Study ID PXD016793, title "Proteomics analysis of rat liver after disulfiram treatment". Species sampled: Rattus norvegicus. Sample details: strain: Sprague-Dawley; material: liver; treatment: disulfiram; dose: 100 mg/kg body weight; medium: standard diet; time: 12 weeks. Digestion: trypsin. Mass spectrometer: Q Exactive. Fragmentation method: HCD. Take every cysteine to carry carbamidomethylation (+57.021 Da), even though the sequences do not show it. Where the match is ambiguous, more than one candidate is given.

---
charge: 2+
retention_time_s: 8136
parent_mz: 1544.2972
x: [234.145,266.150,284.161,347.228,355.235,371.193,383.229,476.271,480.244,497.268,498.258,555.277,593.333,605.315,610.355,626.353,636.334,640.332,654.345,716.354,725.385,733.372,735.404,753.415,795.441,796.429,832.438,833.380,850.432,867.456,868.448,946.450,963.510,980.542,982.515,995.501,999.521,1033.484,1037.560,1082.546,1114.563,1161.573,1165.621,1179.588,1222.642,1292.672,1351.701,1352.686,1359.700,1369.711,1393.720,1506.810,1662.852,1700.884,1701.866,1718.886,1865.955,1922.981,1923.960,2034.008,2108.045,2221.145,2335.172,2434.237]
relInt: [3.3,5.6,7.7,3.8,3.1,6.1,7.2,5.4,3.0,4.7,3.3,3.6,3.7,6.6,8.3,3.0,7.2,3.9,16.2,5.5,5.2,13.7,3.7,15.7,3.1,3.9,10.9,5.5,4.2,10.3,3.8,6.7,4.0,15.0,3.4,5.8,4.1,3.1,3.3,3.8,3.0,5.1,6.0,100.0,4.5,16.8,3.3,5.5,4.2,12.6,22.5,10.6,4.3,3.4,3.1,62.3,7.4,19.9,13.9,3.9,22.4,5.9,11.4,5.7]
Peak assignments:
234.145  y2
266.150  internal-PSV-H2O
284.161  internal-PSV
347.228  y3
371.193  b4
383.229  internal-PSVV
476.271  y4
497.268  internal-PSVVN
555.277  b6
605.315  y5
610.355  internal-PSVVNL
626.353  a7
636.334  b7-H2O
654.345  b7
733.372  y6
735.404  b8-H2O
753.415  b8
832.438  y7
850.432  b9-NH3
867.456  b9
963.510  b10-NH3
980.542  b10
995.501  y8
1037.560  b11
1082.546  y9
1161.573  y10-H2O
1165.621  b12
1179.588  y10
1222.642  b13
1292.672  y11
1351.701  b14-H2O
1352.686  b14-NH3
1369.711  b14
1393.720  y12
1506.810  y13
1700.884  y15-H2O
1701.866  y15-NH3
1718.886  y15
1865.955  y16
1922.981  y17
2034.008  y18-NH3
2108.045  y19
2221.145  y20
2335.172  y21
2434.237  y22
Proposed peptide: LAADPSVVNLGQGFPDITLPSYVQEELSK
Chance of being right: 0.99
Chemical formula: C139H219N33O46
Error: -0.4 ppm
Matched intensity: 85%
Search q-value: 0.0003
Protein's organism: Rattus norvegicus
Order not fixed by the main ion series: L1-D4, P5-S6, P15-D16, S28-K29